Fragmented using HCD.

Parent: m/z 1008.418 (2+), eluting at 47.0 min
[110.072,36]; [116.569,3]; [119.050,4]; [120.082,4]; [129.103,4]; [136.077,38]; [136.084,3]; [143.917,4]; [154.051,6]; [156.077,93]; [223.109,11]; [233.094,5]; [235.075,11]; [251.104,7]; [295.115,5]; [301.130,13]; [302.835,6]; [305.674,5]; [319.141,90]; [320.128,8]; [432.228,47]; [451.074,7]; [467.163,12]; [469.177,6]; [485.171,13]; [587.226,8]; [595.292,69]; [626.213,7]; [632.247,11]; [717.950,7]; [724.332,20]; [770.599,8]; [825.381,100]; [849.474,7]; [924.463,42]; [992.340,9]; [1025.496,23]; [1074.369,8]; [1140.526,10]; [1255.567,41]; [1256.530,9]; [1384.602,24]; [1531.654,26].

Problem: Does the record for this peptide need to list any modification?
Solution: Yes, the peptide has oxidation on M4.

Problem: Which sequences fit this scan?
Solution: YSSM[Oxidation]FEDDTVTEYIYH - 0.99

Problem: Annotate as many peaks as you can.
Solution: y1 156.077, y2 319.141, y3 432.228, y4 595.292, y5 724.332, y6 825.381, y7 924.463, y8 1025.496, y9 1140.526, y10 1255.567, y11 1384.602, y12 1531.654, b2 251.104, b4 485.171, b5 632.247, y2-H2O 301.130, b2-H2O 233.094, b3-H2O 320.128, b4-H2O 467.163, b9-H2O 1074.369, a2 223.109, internal SM[Oxidation] 235.075, internal M[Oxidation]F 295.115, internal SSM[Oxidation]F 469.177, imm(H) 110.072, imm(F) 120.082, imm(Y) 136.077

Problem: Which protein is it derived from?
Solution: 1-acylglycerol-3-phosphate O-acyltransferase ABHD5 (ABHD5, Q8WTS1), residues 236 to 251.